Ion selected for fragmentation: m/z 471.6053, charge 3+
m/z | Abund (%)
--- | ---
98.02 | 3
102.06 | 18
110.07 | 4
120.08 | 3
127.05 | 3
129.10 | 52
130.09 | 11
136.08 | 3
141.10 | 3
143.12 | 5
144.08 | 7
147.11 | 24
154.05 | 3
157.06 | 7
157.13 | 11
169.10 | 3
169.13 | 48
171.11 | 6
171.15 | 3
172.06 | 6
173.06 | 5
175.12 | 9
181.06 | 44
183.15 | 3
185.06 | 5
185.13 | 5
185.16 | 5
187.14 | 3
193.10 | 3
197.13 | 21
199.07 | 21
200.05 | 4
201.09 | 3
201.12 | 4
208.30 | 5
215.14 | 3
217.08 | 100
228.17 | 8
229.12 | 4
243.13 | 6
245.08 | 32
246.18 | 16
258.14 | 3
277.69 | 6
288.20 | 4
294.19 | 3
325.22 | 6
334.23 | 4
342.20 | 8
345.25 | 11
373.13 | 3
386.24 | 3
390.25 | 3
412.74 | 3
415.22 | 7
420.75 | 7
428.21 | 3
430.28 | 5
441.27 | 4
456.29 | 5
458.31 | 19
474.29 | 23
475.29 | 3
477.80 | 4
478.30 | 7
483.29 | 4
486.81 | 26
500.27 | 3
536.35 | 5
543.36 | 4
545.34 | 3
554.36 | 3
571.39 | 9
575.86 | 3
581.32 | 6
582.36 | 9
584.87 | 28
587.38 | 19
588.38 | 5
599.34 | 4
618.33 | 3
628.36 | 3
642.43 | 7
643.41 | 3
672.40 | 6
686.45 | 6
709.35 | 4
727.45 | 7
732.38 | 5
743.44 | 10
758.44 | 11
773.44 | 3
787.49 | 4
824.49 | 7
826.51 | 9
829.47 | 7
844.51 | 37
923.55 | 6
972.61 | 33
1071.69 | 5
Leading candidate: DEPVKGTVIEVVK [99%]
Modifications: none; Elemental formula: C63H109N15O21; Share of listed intensity explained: 61%; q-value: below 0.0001; From protein: Small ribosomal subunit protein bS1 (rpsA, A0A9R0UBF5); Location: 130-142; Protein's organism: Amycolatopsis mediterranei; Neutral mass: 1411.794 Da; Stretches of unproven order: D1-E2
Fragment ions:
| m/z | ion |
|---|---|
| 102.06 | Imm-E |
| 129.10 | y1-H2O |
| 130.09 | y1-NH3 |
| 147.11 | y1 |
| 169.13 | PV-CO internal |
| 197.13 | PV internal |
| 201.12 | TV internal |
| 215.14 | IE-CO internal |
| 217.08 | a2 |
| 228.17 | y2-H2O |
| 229.12 | EV internal |
| 243.13 | IE internal |
| 245.08 | b2 |
| 246.18 | y2 |
| 258.14 | GTV internal |
| 294.19 | y5^2+ |
| 325.22 | PVK internal |
| 342.20 | VIE internal |
| 345.25 | y3 |
| 386.24 | VKGT internal |
| 390.25 | y11^3+ |
| 441.27 | VIEV internal |
| 456.29 | y4-H2O |
| 474.29 | y4 |
| 477.80 | y9-H2O^2+ |
| 478.30 | y9-NH3^2+ |
| 483.29 | PVKGT internal |
| 486.81 | y9^2+ |
| 536.35 | y10^2+ |
| 575.86 | y11-H2O^2+ |
| 582.36 | PVKGTV internal |
| 584.87 | y11^2+ |
| 686.45 | y6 |
| 709.35 | b7-H2O |
| 787.49 | y7 |
| 826.51 | y8-H2O |
| 844.51 | y8 |
| 972.61 | y9 |
| 1071.69 | y10 |
Looks chimeric with: TPAELAALR (2+), giving y1 175.12, y2 288.20, y4 430.28, y5 543.36, y6 672.40, y7 743.44

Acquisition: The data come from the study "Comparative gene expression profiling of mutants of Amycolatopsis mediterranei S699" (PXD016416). The sample was sourced from Amycolatopsis mediterranei S699. The sample: material: cells. The enzyme used for digestion was trypsin. Mass spectrometer used: Q Exactive.